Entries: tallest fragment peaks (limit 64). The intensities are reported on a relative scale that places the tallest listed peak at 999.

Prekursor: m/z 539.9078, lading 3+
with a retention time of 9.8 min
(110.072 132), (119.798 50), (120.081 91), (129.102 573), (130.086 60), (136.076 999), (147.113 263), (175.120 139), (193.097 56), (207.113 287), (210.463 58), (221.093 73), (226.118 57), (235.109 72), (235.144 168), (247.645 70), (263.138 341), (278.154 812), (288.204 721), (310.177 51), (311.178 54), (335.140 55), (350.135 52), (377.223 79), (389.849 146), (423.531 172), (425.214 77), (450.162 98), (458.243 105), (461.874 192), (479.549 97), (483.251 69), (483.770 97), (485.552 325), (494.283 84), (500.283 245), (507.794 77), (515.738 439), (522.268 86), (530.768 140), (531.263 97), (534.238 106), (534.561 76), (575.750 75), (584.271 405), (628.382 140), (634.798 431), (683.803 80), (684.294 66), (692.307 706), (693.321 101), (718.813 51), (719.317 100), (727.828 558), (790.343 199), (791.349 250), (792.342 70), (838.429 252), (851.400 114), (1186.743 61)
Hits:
  YADTHGYSNDRYR (99%)
Chemical formula: C69H96N22O24; Precursor error: +3.0 ppm; Share of listed intensity explained: 48%; Bonds covered: 7 of 12; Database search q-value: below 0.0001; Measured neutral mass: 1616.702 Da
Peak assignments:
mz,ion
110.072,Imm-H
136.076,Imm-Y
175.120,y1
193.097,int. GY-CO
207.113,a2
221.093,int. GY
235.109,b2
247.645,y3 2+
350.135,b3
423.531,y10 3+
461.874,y11 3+
485.552,y12 3+
494.283,y3
515.738,y8 2+
534.238,precursor-NH3 3+
575.750,y9-NH3 2+
584.271,y9 2+
634.798,y10 2+
683.803,y11-NH3 2+
692.307,y11 2+
718.813,y12-H2O 2+
719.317,y12-NH3 2+
727.828,y12 2+

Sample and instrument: Organisms in this study: Cellulophaga lytica and Pseudosulfitobacter pseudonitzschiae. Sample conditions: material: cells from agar colonies; medium: RMAR agar (1.2% agar). Protein cleavage by trypsin. Acquisition: HCD on Orbitrap Exploris 480.